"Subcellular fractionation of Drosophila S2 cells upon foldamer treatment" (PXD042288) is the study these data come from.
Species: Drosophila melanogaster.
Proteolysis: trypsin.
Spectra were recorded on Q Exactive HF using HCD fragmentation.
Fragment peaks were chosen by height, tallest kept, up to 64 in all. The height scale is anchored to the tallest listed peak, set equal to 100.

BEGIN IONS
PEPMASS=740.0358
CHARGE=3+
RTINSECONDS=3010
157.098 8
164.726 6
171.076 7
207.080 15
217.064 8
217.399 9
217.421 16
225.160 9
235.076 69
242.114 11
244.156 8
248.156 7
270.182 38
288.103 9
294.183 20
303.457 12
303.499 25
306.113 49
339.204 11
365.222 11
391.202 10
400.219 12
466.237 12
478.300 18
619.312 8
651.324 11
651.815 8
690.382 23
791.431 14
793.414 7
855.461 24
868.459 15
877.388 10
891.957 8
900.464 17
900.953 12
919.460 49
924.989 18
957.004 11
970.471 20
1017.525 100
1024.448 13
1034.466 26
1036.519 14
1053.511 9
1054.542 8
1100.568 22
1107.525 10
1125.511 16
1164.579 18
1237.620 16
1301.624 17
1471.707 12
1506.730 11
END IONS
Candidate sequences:
1. M[+15.9949]SAINTLAVHM[+15.9949]PETPDLAFK | very high
Mods: oxidation on M1 and oxidation on M11
Formula: C97H156N24O31S2
Matched intensity: 57%
Bond coverage: 12 of 19
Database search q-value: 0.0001
Protein: Elongator complex protein 4 (Elp4, Q9VMQ7)
Residues: 375-394
Species: Drosophila melanogaster
Interpreted peaks:
| m/z | ion |
|---|---|
| 294.183 | y2 |
| 365.222 | y3 |
| 478.300 | y4 |
| 690.382 | y6 |
| 791.431 | y7 |
| 1017.525 | y9 |
| 1164.579 | y10 |
| 1301.624 | y11 |
| 651.324 | y11(2+) |
| 1471.707 | y13 |
| 900.464 | y16(2+) |
| 957.004 | y17(2+) |
| 235.076 | b2 |
| 306.113 | b3 |
| 1054.542 | b10 |
| 1100.568 | y10-CH4SO |
| 1237.620 | y11-CH4SO |
| 868.459 | y16-CH4SO(2+) |
| 891.957 | y16-NH3(2+) |
| 171.076 | b2-CH4SO |
| 217.064 | b2-H2O |
| 242.114 | b3-CH4SO |
| 288.103 | b3-H2O |
| 1036.519 | b10-H2O |
| 207.080 | a2 |
| 400.219 | internal AINT |